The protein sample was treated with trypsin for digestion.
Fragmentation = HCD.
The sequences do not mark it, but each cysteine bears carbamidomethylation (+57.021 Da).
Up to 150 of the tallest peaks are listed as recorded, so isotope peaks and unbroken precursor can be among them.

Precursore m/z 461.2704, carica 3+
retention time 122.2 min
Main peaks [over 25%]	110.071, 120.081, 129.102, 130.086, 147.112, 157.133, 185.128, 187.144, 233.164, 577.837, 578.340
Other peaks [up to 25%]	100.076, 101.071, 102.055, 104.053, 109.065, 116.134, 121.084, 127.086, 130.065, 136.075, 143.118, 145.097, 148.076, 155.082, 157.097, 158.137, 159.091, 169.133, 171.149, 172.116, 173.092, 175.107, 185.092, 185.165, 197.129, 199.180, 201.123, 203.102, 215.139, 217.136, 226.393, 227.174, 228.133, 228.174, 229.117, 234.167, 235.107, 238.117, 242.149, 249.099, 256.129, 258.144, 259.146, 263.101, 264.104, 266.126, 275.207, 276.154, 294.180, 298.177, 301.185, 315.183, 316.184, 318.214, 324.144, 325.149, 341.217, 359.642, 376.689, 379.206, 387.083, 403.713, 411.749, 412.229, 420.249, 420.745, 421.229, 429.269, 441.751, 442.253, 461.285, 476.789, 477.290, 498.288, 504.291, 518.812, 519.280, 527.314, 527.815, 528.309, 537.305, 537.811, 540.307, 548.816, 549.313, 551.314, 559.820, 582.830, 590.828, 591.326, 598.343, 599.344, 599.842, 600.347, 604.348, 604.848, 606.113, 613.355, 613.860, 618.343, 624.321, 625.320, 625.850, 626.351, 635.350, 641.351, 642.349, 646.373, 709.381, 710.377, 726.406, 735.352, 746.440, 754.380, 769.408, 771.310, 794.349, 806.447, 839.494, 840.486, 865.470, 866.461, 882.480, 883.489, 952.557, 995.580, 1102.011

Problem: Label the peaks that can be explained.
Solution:
y1 147.112
y2 275.207
y4 598.343
y5 726.406
y6 839.494
y6 2+ 420.249
y7 952.557
y7 2+ 476.789
y8 2+ 527.314
y9 2+ 577.837
y10 2+ 613.355
b1 157.097
b2 228.133
b10 2+ 618.343
y1-NH3 130.086
y5-NH3 709.381
y10-H2O 2+ 604.348
a1 129.102
a3 301.185
internal TTI-H2O 298.177
internal TTI 316.184
internal LQH 379.206
internal TTIL 429.269
imm. Q 101.071
imm. H 110.071
imm. W 159.091
y7 2+ isotope 477.290
y8 2+ isotope 527.815
y9 2+ isotope 578.340
y10-H2O 2+ isotope 604.848
y10 2+ isotope 613.860

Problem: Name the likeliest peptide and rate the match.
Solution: [Carbamyl]-LATTILQHWKK
Match confidence: 99%

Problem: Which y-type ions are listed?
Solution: y1, y2, y4, y5, y6, y7, y8, y9 and y10.

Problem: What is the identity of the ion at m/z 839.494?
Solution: At m/z 839.494: y6, corresponding to the last 6 residues (LQHWKK), charge 1+.